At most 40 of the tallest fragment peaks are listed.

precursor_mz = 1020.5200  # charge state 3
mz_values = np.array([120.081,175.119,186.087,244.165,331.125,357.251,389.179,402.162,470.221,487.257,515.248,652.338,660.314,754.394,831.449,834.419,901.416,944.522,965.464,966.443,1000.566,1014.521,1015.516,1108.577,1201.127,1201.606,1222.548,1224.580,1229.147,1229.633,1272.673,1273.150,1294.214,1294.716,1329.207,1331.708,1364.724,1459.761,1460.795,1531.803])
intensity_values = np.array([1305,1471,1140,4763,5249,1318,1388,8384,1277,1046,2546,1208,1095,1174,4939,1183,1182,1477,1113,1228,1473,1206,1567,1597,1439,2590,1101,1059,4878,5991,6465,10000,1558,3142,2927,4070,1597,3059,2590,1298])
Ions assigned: F immonium (120.081); internal-NA (186.087); y2 (244.165); b3 (331.125); y3 (357.251); b4 (402.162); b5 (515.248); p-NH3+++ (1014.521); y24++ (1229.147); y25++ (1272.673); y26++ (1329.207); y12 (1331.708); y27++ (1364.724)
Best candidate: SENALSGGQSSLFIHAGAPTVSSENFILPK at M+1 - 80%; SENALSGGQ[Deamidated]SSLFIHAGAPTVSSENFILPK - 5%; other - 15%
Deamidation and a 13C precursor both add about 1 Da.
Source protein: Zinc finger protein 644 (ZNF644, Q9H582); Location: 83-112; Measured neutral mass: 3058.538 Da (M+1 peak)

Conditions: The sample was sourced from Homo sapiens. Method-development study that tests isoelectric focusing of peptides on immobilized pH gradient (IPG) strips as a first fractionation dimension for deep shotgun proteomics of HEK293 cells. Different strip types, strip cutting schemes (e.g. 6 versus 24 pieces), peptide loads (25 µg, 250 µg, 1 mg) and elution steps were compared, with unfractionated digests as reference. Protease: trypsin. Fragmented by HCD.